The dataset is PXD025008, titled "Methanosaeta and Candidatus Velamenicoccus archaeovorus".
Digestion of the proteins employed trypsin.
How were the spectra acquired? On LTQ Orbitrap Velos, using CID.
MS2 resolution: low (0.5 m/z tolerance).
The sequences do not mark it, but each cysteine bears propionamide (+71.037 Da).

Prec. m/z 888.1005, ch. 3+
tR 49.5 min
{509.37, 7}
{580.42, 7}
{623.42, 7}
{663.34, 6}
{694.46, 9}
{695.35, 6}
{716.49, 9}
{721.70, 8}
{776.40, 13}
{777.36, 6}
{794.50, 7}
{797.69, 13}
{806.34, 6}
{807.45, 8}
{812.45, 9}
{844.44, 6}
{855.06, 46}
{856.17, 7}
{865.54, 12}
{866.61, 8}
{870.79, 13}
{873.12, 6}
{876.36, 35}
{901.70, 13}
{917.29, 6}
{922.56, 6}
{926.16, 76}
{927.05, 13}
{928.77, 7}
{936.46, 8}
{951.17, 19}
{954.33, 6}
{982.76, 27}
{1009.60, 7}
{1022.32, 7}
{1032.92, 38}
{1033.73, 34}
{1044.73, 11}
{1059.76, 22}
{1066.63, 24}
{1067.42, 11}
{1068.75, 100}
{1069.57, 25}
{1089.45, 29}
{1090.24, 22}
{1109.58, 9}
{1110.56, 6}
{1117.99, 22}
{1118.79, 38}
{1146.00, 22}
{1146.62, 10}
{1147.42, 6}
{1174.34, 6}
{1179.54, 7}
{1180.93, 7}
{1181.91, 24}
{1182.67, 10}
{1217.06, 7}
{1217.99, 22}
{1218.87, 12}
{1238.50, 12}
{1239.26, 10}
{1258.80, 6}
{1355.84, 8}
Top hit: EVAQVATIAAN[Deamidated]GDNKIGSDIAEAM[Oxidation]EK
Certainty: confident
Other contenders: none found
PTMs: deamidation on N11 and oxidation on M24 | Formula: C110H184N30O44S | Calculated monoisotopic mass: 2661.2803 Da | Precursor mass error: -0.3 ppm | Matched intensity: 52% | Bond coverage: 17 of 25 | Neutral mass: 2661.280 Da | Order not shown by the fragments: E1-V2, G12-N14, E22-K26
Peak labels: 1068.75 (y21^2+) | 926.16 (y18^2+) | 855.06 (y16^2+) | 1032.92 (y20^2+) | 982.76 (y19^2+) | 1181.91 (y23^2+) | 1066.63 (y10) | 1117.99 (y22^2+) | 1217.99 (y24^2+) | 870.79 (b18^2+) | 797.69 (y15^2+) | 865.54 (b9-H2O) | 694.46 (y6) | 812.45 (b8) | 1355.84 (b14) | 936.46 (b10-H2O) | 807.45 (y7) | 866.61 (b9-H2O 13C) | 794.50 (b8-H2O) | 1179.54 (y11) | 623.42 (y5) | 509.37 (b5-H2O) | 928.77 (b19^2+) | 580.42 (b6-H2O) | 1009.60 (y9) | 922.56 (y8) | 954.33 (b10)